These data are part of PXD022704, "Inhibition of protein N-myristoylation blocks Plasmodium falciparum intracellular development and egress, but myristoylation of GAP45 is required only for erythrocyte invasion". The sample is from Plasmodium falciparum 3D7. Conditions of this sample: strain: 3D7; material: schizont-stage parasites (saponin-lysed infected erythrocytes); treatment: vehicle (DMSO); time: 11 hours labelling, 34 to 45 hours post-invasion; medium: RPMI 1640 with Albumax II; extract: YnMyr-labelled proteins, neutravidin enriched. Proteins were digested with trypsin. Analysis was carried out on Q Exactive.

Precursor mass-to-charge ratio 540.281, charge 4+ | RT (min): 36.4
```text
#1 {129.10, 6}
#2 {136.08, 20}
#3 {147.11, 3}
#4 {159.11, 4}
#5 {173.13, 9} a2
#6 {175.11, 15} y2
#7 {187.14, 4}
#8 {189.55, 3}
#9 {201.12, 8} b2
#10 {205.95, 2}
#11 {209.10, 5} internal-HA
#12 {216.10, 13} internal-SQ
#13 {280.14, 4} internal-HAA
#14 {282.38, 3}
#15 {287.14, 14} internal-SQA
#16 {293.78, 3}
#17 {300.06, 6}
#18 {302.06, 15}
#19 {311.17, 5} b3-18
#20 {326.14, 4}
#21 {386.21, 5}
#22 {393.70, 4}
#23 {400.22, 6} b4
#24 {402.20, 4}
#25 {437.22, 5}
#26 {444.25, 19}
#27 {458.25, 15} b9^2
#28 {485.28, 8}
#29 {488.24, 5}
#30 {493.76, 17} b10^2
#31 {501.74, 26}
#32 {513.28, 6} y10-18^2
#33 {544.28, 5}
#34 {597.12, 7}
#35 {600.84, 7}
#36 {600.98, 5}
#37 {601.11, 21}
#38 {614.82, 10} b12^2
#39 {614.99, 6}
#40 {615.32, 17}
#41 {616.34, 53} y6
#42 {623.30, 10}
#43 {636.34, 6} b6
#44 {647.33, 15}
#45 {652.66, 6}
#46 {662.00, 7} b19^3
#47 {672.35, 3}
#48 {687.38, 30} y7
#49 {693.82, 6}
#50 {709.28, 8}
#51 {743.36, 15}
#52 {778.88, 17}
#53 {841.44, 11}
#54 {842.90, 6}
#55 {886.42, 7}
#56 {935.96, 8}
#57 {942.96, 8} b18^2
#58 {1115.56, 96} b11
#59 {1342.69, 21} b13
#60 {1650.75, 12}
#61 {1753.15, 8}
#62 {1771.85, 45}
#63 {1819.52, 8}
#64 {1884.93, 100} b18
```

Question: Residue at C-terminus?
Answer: Glycine, symbol G.

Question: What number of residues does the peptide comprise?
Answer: A total of 21 residues.

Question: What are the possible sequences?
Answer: {"ISQAVHAAHAEINEAGREVVG": 0.99}

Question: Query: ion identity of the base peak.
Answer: m/z 1884.93: b18, the first 18 residues (ISQAVHAAHAEINEAGRE), charge 1+.

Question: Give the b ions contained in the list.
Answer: b2, b4, b6, b9, b10, b11, b12, b13, b18 and b19.

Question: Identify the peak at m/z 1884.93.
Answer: The signal at m/z 1884.93 corresponds to b18, namely the first 18 residues (ISQAVHAAHAEINEAGRE), charge 1+.

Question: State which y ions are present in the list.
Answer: y2, y6 and y7.